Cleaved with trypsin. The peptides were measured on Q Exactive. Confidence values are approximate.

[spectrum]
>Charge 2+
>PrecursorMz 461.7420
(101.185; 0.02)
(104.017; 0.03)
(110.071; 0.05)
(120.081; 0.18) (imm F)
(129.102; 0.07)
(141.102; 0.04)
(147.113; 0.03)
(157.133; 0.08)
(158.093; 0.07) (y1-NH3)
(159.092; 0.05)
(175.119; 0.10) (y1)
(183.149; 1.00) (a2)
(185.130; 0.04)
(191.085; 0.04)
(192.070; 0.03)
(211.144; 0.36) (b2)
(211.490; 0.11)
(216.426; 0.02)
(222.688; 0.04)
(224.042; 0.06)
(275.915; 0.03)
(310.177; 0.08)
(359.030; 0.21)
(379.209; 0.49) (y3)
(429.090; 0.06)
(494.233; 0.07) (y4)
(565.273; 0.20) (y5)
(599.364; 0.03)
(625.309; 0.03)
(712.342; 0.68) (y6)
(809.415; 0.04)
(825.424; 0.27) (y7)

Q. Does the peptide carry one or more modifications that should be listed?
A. No, there is none to report.

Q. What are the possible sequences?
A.
1. PLFADGFR (99%)